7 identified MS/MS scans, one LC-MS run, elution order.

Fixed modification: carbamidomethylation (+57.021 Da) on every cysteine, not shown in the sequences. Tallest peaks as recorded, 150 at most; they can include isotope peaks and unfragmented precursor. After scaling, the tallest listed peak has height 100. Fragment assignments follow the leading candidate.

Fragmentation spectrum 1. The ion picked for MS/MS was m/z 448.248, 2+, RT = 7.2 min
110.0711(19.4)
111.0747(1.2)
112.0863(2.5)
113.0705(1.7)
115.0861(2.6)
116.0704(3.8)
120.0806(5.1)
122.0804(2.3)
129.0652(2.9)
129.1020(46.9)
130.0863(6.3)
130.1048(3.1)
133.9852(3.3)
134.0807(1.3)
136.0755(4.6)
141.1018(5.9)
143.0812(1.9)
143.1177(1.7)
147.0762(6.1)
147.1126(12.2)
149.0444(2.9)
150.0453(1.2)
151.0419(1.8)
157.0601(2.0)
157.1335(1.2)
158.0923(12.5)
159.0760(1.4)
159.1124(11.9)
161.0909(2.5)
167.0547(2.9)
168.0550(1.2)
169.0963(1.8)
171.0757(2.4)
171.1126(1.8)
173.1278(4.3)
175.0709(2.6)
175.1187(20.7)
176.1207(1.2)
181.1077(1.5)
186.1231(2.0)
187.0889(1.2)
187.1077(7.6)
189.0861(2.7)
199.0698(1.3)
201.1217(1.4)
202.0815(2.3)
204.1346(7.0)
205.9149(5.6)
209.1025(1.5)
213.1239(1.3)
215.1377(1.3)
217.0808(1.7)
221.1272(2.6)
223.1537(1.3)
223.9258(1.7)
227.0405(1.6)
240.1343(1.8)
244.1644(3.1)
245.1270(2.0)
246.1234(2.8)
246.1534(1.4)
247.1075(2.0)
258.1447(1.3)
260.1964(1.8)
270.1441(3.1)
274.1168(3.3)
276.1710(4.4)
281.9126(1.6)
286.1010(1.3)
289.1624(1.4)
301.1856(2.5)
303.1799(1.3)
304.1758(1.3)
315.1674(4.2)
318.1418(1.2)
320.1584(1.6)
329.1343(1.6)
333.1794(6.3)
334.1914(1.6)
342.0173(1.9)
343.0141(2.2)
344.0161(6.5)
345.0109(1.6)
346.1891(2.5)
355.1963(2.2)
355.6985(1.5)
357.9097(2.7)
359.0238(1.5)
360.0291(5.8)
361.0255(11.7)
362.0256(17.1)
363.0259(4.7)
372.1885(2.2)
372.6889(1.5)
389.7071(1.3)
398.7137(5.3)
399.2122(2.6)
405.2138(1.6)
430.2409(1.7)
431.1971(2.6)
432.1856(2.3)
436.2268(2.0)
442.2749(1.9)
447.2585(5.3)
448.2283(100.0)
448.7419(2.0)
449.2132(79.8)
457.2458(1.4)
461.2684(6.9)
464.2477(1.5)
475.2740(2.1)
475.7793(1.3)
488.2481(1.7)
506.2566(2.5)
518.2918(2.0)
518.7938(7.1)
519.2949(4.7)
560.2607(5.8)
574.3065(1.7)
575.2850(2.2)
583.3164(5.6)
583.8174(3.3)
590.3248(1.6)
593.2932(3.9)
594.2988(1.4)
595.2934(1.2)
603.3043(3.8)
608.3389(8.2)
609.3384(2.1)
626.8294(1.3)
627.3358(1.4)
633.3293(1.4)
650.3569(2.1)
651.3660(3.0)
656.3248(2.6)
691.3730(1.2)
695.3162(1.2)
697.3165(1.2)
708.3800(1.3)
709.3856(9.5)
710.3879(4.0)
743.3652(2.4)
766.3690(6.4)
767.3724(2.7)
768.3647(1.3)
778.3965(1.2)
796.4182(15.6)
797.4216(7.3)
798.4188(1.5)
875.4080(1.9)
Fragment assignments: 147.1126 is y(1), 204.1346 is y(2), 333.1794 is y(3), 461.2684 is y(4), 608.3389 is y(5), 709.3856 is y(6), 355.1963 is y(6)++, 796.4182 is y(7), 398.7137 is y(7)++, 187.1077 is b(2), 129.1020 is y(1)-H2O, 130.0863 is y(1)-NH3, 186.1231 is y(2)-H2O, 315.1674 is y(3)-H2O, 590.3248 is y(5)-H2O, 691.3730 is y(6)-H2O, 346.1891 is y(6)-H2O++, 389.7071 is y(7)-H2O++, 169.0963 is b(2)-H2O, 270.1441 is b(3)-H2O, 159.1124 is a(2), 405.2138 is internal FKE, 464.2477 is internal STFK, 506.2566 is internal TFKE, 120.0806 is imm F, 130.1048 is y(1)-H2O iso1, 355.6985 is y(6)++ iso1, 399.2122 is y(7)++ iso1, 609.3384 is y(5) iso1, 710.3879 is y(6) iso1, 797.4216 is y(7) iso1, 798.4188 is y(7) iso2
Likeliest peptide: VSTFKEGK, 99%
Modifications: none

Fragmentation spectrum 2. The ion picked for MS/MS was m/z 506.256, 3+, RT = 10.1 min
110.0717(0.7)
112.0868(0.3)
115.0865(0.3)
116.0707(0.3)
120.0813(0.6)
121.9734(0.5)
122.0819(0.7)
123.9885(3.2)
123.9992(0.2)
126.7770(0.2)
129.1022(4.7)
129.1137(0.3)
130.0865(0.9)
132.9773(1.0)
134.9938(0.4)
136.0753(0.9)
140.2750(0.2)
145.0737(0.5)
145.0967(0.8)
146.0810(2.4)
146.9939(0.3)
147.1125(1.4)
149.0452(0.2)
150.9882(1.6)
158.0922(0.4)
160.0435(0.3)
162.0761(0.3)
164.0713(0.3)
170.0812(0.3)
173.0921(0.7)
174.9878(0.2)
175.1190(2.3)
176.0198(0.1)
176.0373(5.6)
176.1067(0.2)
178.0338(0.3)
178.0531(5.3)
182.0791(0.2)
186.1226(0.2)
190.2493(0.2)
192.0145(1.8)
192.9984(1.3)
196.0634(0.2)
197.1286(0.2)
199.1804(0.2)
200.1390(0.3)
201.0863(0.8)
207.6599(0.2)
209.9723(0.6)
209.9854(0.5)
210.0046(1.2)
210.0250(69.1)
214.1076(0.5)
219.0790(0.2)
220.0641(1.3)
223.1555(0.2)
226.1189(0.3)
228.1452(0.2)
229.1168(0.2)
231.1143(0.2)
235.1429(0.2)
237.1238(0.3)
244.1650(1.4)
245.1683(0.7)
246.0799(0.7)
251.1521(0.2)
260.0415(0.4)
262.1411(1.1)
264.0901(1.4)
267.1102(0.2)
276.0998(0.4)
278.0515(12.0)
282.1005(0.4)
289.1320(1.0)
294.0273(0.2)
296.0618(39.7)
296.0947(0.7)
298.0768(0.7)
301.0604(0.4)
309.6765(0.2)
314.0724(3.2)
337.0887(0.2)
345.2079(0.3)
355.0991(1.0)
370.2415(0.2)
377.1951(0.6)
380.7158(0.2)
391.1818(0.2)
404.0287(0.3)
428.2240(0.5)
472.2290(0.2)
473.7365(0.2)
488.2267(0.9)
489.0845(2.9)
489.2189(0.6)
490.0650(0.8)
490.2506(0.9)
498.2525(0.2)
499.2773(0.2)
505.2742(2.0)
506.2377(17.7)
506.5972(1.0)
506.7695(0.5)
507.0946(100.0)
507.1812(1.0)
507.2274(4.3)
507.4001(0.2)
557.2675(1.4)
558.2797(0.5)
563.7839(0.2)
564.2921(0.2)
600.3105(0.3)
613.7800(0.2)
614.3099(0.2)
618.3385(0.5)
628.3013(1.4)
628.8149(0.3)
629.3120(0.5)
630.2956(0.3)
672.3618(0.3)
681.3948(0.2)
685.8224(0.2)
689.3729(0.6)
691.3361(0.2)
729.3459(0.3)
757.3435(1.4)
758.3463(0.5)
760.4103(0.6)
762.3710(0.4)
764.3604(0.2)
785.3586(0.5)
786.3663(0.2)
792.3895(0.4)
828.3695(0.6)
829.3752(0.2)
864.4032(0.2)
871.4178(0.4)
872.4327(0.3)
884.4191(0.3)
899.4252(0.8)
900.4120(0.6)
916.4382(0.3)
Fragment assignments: 147.1125 is y(1), 262.1411 is y(2), 391.1818 is y(3), 490.2506 is y(4), 618.3385 is y(5), 309.6765 is y(5)++, 689.3729 is y(6), 760.4103 is y(7), 380.7158 is y(7)++, 228.1452 is b(2), 428.2240 is b(4), 557.2675 is b(5), 628.3013 is b(6), 757.3435 is b(7), 828.3695 is b(8), 899.4252 is b(9), 685.8224 is b(13)++, 129.1022 is y(1)-H2O, 130.0865 is y(1)-NH3, 672.3618 is y(6)-NH3, 872.4327 is y(8)-NH3, 600.3105 is a(6), 112.0868 is imm R-NH3, 129.1137 is imm R, 758.3463 is b(7) iso1, 829.3752 is b(8) iso1
Likeliest peptide: ARAEEAEAAKVEDK, 90%
Modifications: none

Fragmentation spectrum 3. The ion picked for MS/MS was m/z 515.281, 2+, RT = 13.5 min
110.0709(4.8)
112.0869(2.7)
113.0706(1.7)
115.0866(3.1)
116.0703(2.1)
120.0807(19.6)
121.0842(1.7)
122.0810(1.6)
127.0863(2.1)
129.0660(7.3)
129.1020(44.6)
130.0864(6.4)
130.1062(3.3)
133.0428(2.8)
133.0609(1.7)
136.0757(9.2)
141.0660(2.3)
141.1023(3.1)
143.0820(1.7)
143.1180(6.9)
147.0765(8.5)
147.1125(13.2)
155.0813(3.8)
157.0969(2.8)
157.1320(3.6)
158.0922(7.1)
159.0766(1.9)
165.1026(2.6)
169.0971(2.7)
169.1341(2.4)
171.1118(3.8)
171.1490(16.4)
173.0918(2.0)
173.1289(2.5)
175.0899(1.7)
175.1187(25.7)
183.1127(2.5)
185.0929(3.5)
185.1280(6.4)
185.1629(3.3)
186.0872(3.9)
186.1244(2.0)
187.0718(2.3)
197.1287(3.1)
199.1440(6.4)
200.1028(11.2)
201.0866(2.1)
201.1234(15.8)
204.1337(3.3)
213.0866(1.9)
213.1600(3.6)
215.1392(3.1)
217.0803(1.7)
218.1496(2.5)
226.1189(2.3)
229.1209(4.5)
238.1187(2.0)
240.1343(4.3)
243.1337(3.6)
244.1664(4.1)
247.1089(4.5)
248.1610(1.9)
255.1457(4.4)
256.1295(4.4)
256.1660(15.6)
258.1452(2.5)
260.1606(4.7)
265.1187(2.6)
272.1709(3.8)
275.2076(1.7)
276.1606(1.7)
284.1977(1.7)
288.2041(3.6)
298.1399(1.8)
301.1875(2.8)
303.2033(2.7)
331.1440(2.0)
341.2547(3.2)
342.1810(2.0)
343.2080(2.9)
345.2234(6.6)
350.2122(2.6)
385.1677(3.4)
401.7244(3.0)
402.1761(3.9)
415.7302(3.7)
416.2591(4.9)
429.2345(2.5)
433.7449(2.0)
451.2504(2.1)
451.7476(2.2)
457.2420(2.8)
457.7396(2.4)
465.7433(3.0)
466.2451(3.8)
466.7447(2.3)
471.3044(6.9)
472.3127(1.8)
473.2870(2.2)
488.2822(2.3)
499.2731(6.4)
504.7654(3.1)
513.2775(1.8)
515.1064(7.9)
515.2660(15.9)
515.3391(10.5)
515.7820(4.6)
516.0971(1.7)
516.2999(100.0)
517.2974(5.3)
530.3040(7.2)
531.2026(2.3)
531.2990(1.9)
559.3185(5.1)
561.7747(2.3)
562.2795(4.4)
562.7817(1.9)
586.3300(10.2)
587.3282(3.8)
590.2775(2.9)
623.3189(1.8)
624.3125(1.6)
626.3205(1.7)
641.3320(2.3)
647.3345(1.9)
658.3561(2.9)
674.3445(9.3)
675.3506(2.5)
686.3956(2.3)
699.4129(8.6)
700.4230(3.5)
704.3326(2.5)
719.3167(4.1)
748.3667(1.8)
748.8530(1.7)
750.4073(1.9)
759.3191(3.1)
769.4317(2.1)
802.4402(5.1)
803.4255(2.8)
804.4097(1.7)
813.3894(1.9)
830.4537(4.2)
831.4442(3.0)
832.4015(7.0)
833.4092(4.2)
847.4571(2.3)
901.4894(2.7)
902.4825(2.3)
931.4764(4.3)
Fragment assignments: 175.1187 is y(1), 272.1709 is y(2), 343.2080 is y(3), 471.3044 is y(4), 586.3300 is y(5), 699.4129 is y(6), 350.2122 is y(6)++, 830.4537 is y(7), 415.7302 is y(7)++, 901.4894 is y(8), 451.2504 is y(8)++, 129.0660 is b(2), 200.1028 is b(3), 331.1440 is b(4), 158.0922 is y(1)-NH3, 255.1457 is y(2)-NH3, 112.0869 is imm R-NH3, 451.7476 is y(8)++ iso1, 587.3282 is y(5) iso1
Likeliest peptide: GAAMIDKAPR, 99%
Modifications: none

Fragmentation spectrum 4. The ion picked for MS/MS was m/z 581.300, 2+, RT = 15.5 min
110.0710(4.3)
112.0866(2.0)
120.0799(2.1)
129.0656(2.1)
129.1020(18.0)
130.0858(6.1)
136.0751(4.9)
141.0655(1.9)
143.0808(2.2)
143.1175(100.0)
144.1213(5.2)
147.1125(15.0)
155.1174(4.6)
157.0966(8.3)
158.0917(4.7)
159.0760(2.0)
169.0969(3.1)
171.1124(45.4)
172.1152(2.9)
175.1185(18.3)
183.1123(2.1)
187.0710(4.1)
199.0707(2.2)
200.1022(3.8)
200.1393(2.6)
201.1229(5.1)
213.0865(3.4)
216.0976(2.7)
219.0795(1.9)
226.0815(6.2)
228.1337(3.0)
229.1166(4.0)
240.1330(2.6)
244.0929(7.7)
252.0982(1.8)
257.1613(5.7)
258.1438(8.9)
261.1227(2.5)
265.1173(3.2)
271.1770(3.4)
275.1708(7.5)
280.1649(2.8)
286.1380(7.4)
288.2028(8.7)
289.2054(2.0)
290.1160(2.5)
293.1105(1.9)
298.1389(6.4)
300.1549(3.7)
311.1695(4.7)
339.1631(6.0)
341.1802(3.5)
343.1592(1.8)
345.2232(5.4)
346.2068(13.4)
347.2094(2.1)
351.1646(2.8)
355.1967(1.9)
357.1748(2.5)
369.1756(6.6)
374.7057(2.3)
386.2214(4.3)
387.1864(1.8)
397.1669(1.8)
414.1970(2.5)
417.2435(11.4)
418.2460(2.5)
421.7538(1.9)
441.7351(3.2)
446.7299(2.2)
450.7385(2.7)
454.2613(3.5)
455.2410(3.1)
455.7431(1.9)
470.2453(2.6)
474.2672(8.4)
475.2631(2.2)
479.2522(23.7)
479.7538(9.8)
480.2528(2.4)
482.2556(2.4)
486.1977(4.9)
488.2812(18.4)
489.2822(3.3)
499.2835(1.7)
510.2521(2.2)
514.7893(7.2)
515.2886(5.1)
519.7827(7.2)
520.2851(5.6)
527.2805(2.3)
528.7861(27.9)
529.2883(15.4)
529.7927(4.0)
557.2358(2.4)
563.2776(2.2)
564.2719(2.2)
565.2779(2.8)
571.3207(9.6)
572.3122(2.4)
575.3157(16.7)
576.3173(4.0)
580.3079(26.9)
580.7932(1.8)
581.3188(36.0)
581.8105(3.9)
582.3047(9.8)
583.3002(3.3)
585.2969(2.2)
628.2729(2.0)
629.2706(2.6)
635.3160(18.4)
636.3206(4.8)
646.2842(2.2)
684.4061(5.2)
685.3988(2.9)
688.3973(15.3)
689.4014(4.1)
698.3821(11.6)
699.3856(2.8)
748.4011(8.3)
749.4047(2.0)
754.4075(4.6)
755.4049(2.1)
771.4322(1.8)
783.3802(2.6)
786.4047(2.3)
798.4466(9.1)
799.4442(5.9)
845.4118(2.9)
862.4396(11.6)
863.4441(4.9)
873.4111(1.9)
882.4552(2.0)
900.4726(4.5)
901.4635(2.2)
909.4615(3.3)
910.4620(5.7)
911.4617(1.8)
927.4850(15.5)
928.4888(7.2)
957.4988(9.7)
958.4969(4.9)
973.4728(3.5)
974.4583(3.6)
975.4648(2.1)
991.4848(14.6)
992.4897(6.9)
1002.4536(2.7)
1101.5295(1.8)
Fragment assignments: 147.1125 is y(1), 275.1708 is y(2), 346.2068 is y(3), 417.2435 is y(4), 488.2812 is y(5), 635.3160 is y(6), 748.4011 is y(7), 374.7057 is y(7)++, 862.4396 is y(8), 991.4848 is y(9), 171.1124 is b(2), 300.1549 is b(3), 414.1970 is b(4), 527.2805 is b(5), 129.1020 is y(1)-H2O, 130.0858 is y(1)-NH3, 257.1613 is y(2)-H2O, 258.1438 is y(2)-NH3, 571.3207 is y(6)-CH4SO, 684.4061 is y(7)-CH4SO, 798.4466 is y(8)-CH4SO, 845.4118 is y(8)-NH3, 927.4850 is y(9)-CH4SO, 973.4728 is y(9)-H2O, 974.4583 is y(9)-NH3, 397.1669 is b(4)-NH3, 510.2521 is b(5)-NH3, 143.1175 is a(2), 499.2835 is a(5), 143.0808 is internal AA, 200.1022 is internal AQ, 200.1393 is internal NL-CO, 201.1229 is internal VE-CO, 216.0976 is internal EN-CO, 219.0795 is internal M[Oxidation]A, 226.0815 is internal EN-H2O, 228.1337 is internal NL, 229.1166 is internal VE, 244.0929 is internal EN, 290.1160 is internal M[Oxidation]AA, 339.1631 is internal ENL-H2O, 343.1592 is internal VEN, 357.1748 is internal ENL, 144.1213 is a(2) iso1, 172.1152 is b(2) iso1, 347.2094 is y(3) iso1, 418.2460 is y(4) iso1, 489.2822 is y(5) iso1, 636.3206 is y(6) iso1, 749.4047 is y(7) iso1, 799.4442 is y(8)-CH4SO iso1, 863.4441 is y(8) iso1, 928.4888 is y(9)-CH4SO iso1, 975.4648 is y(9)-NH3 iso1, 992.4897 is y(9) iso1
Likeliest peptide: AVENLM[Oxidation]AAAQK, 99%
Modifications: oxidation on M6

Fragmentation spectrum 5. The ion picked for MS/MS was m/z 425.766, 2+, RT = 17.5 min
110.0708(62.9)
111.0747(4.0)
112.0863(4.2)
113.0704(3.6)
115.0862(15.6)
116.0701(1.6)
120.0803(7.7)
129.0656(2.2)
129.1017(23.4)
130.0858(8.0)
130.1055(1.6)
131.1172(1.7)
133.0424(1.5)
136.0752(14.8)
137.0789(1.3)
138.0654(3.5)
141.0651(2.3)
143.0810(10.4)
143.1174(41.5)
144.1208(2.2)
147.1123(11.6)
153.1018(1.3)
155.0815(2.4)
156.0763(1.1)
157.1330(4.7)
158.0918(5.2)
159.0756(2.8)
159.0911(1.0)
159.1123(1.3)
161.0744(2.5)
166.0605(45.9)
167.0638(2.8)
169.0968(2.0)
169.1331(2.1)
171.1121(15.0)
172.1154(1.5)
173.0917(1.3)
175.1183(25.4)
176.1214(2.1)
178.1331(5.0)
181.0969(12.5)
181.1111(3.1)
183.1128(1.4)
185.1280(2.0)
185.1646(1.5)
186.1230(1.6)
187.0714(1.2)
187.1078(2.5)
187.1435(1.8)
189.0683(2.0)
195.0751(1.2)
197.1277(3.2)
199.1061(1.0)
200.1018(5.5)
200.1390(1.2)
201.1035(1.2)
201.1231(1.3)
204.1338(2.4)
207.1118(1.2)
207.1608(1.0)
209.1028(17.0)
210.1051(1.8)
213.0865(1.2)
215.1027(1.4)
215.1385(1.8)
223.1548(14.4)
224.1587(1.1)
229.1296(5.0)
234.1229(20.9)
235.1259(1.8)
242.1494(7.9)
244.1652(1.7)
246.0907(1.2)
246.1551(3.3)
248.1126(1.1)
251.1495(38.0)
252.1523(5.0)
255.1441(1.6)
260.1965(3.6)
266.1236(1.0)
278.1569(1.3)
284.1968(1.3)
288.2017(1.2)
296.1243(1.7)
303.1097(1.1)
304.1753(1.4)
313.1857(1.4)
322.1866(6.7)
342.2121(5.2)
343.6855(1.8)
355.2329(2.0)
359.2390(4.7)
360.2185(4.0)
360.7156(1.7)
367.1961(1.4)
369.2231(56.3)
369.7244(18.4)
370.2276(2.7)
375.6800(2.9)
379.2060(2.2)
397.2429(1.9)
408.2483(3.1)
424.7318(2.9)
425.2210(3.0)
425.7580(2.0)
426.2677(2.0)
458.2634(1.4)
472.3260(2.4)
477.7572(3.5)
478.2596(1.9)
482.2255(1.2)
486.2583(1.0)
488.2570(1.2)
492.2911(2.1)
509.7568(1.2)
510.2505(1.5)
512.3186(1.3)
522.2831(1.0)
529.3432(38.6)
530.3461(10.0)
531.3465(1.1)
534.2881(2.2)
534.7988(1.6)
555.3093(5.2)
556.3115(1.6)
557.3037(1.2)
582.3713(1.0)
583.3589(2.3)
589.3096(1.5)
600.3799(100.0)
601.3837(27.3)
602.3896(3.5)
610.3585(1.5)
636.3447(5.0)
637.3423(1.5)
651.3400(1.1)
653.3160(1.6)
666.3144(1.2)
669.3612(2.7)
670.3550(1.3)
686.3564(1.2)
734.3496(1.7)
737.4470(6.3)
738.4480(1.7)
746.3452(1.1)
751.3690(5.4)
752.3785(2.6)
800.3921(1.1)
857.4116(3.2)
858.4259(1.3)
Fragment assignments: 175.1183 is y(1), 246.1551 is y(2), 359.2390 is y(3), 472.3260 is y(4), 529.3432 is y(5), 600.3799 is y(6), 369.2231 is y(7)++, 251.1495 is b(2), 322.1866 is b(3), 379.2060 is b(4), 492.2911 is b(5), 158.0918 is y(1)-NH3, 229.1296 is y(2)-NH3, 342.2121 is y(3)-NH3, 512.3186 is y(5)-NH3, 583.3589 is y(6)-NH3, 304.1753 is b(3)-H2O, 223.1548 is a(2), 129.0656 is internal AG, 143.1174 is internal GI-CO, 157.1330 is internal LA-CO, 171.1121 is internal GI, 185.1280 is internal LA, 209.1028 is internal HA, 242.1494 is internal AGI, 266.1236 is internal HAG, 284.1968 is internal GIL, 355.2329 is internal AGIL, 110.0708 is imm H, 112.0863 is imm R-NH3, 111.0747 is imm H iso1, 144.1208 is internal GI-CO iso1, 172.1154 is internal GI iso1, 176.1214 is y(1) iso1, 210.1051 is internal HA iso1, 224.1587 is a(2) iso1, 252.1523 is b(2) iso1, 369.7244 is y(7)++ iso1, 370.2276 is y(7)++ iso2, 530.3461 is y(5) iso1, 531.3465 is y(5) iso2, 601.3837 is y(6) iso1, 602.3896 is y(6) iso2
Likeliest peptide: IHAGILAR, 99%
Modifications: none

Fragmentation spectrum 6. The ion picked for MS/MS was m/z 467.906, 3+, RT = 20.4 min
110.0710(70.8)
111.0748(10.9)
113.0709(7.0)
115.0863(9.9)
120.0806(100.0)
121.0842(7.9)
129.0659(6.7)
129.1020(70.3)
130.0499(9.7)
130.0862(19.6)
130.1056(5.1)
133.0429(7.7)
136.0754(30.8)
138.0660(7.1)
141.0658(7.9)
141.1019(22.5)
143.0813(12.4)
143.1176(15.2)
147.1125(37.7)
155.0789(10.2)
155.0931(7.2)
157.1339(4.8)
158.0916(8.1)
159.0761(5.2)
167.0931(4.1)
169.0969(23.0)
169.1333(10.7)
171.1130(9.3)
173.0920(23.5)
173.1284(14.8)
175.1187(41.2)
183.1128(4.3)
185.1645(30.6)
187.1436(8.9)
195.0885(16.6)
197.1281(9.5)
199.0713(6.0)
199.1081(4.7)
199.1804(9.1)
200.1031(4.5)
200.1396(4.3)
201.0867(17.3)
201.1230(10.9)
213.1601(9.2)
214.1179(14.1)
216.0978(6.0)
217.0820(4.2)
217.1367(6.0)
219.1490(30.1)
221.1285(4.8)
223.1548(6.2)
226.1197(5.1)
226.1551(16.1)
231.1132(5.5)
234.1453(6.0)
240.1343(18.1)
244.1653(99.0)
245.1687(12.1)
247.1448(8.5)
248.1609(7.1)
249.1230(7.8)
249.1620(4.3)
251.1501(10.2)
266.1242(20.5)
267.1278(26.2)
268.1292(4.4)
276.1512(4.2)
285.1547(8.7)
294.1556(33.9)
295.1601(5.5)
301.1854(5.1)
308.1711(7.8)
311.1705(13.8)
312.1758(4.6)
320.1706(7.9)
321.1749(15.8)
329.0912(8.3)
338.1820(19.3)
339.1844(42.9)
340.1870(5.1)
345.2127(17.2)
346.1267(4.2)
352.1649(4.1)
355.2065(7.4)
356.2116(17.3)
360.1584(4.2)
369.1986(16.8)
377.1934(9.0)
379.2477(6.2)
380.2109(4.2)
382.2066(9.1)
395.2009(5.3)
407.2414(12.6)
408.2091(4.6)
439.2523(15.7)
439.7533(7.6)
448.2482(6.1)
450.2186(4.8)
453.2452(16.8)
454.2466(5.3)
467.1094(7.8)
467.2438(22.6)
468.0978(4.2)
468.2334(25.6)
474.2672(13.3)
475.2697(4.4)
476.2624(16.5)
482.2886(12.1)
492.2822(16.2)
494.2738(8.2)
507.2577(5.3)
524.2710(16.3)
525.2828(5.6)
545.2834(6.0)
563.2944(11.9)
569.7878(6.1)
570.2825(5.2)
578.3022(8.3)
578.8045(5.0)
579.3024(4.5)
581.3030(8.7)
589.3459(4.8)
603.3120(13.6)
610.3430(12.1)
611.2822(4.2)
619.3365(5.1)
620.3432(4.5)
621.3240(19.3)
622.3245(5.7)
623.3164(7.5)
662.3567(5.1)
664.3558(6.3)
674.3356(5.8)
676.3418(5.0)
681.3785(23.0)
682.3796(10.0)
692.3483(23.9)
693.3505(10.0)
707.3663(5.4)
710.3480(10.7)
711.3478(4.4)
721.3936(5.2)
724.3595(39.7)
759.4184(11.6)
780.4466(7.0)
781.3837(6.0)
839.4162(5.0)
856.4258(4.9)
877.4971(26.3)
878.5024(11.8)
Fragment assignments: 147.1125 is y(1), 244.1653 is y(2), 345.2127 is y(3), 492.2822 is y(4), 621.3240 is y(5), 623.3164 is y(11)++, 294.1556 is b(3), 407.2414 is b(4), 494.2738 is b(5), 581.3030 is b(6), 710.3480 is b(7), 781.3837 is b(8), 130.0862 is y(1)-NH3, 226.1551 is y(2)-H2O, 474.2672 is y(4)-H2O, 603.3120 is y(5)-H2O, 476.2624 is b(5)-H2O, 563.2944 is b(6)-H2O, 129.1020 is a(2), 379.2477 is a(4), 308.1711 is internal GHI, 320.1706 is internal HIS-H2O, 338.1820 is internal HIS, 395.2009 is internal GHIS, 110.0710 is imm H, 120.0806 is imm F, 111.0748 is imm H iso1, 121.0842 is imm F iso1, 130.1056 is a(2) iso1, 245.1687 is y(2) iso1, 295.1601 is b(3) iso1, 475.2697 is y(4)-H2O iso1, 622.3245 is y(5) iso1, 711.3478 is b(7) iso1
Likeliest peptide: VGHISSEAEFTPK, 99%
Modifications: none

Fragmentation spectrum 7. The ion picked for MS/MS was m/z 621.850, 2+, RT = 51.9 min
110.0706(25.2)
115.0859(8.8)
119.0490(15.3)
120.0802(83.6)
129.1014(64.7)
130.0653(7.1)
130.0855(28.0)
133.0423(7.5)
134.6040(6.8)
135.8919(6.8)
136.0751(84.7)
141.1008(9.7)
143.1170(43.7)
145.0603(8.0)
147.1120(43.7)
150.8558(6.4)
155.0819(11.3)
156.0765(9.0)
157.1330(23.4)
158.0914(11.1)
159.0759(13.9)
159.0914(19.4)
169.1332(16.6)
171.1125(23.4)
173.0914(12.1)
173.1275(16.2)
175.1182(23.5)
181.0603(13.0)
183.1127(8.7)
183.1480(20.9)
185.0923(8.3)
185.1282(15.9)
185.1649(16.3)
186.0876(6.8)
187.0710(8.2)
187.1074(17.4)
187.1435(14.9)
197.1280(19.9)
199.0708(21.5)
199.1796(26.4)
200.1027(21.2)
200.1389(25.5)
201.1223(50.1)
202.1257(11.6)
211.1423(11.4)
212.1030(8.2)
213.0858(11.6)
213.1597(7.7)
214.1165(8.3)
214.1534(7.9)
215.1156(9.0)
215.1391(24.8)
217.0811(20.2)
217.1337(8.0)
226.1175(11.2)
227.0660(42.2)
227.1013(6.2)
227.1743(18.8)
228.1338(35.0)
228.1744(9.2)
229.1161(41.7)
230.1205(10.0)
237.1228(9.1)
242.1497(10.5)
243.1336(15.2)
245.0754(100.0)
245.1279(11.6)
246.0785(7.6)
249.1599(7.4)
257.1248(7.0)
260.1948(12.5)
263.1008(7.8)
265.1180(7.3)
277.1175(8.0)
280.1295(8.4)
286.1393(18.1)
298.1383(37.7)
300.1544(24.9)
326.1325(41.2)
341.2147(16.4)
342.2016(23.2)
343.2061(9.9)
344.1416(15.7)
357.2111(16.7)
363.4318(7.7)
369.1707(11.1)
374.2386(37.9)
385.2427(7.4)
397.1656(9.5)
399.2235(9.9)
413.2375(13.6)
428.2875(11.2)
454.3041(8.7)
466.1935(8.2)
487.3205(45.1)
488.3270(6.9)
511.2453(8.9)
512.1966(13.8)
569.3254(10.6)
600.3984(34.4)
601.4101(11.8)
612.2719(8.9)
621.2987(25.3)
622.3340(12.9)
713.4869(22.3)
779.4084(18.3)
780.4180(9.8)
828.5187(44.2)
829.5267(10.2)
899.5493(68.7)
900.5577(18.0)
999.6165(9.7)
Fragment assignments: 147.1120 is y(1), 260.1948 is y(2), 374.2386 is y(3), 487.3205 is y(4), 600.3984 is y(5), 713.4869 is y(6), 828.5187 is y(7), 899.5493 is y(8), 245.0754 is b(2), 344.1416 is b(3), 129.1014 is y(1)-H2O, 130.0855 is y(1)-NH3, 357.2111 is y(3)-NH3, 227.0660 is b(2)-H2O, 326.1325 is b(3)-H2O, 397.1656 is b(4)-H2O, 512.1966 is b(5)-H2O, 217.0811 is a(2), 286.1393 is internal DVA, 300.1544 is internal ADI, 341.2147 is internal ILN, 342.2016 is internal DII, 399.2235 is internal VADI, 413.2375 is internal ADII, 246.0785 is b(2) iso1, 343.2061 is internal DII iso1, 488.3270 is y(4) iso1, 829.5267 is y(7) iso1, 900.5577 is y(8) iso1
Likeliest peptide: EDVADIILNIK, 99%
Modifications: none

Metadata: Conditions of this sample: organism: human gut metagenome; material: feces (ex vivo cultured gut microbiota). The peptides result from digestion with trypsin. Acquired on Orbitrap Exploris 480 with HCD.